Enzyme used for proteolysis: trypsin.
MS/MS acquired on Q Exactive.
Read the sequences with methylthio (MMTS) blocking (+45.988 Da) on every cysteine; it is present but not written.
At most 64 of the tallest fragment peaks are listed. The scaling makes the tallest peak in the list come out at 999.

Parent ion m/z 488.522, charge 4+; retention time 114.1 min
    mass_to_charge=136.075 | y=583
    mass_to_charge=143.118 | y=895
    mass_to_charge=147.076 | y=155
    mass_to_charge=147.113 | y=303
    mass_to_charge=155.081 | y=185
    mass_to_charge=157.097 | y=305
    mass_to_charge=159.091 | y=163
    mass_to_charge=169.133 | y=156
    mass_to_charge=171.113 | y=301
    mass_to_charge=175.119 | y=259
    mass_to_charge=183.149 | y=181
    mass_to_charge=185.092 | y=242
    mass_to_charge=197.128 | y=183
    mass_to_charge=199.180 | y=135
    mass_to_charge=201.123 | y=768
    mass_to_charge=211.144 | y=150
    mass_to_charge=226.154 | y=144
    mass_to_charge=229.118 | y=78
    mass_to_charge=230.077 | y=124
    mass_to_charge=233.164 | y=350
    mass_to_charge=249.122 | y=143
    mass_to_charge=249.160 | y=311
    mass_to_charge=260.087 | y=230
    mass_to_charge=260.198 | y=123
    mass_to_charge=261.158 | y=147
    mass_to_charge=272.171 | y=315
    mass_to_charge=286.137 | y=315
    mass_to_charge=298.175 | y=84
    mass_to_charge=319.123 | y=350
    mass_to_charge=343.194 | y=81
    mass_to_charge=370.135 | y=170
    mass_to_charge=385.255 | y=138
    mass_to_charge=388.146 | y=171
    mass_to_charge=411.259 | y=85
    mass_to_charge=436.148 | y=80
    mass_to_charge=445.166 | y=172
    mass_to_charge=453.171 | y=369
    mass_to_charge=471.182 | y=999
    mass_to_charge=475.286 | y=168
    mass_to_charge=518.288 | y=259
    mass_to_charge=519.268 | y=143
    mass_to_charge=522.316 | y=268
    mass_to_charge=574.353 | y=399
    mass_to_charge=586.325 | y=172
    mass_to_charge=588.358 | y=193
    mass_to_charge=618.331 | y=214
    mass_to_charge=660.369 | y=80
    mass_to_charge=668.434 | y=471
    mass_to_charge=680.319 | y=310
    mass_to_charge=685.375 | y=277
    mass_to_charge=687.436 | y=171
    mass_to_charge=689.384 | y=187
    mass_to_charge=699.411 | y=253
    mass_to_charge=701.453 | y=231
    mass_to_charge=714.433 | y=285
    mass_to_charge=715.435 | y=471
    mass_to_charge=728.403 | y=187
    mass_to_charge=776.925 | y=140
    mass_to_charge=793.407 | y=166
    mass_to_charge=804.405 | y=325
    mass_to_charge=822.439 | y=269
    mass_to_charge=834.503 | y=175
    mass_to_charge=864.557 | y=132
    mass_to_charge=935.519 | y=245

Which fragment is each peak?
imm. Y = 136.075 | a2 = 143.118 | b2 = 171.113 | y1 = 175.119 | y2 = 272.171 | b3 = 286.137 | y5++ = 343.194 | y3 = 385.255 | y13+++ = 518.288 | int PGVQH = 519.268 | y4 = 522.316 | y9++ = 586.325 | int PGVQHV = 618.331 | y5 = 685.375 | y12++ = 728.403 | y13++ = 776.925 | y6 = 822.439 | y7 = 935.519

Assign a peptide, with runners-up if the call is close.
1) GLDIPGVQHVIHYHLPR - very strong

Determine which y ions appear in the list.
y1, y2, y3, y4, y5, y6, y7, y9, y12 and y13.

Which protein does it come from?
ATP-dependent RNA helicase MAK5 (MAK5, P38112), residues 542 to 558.

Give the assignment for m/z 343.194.
m/z 343.194 corresponds to y5++, i.e. the last 5 residues (YHLPR), charge 2+.

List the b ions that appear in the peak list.
b2 and b3.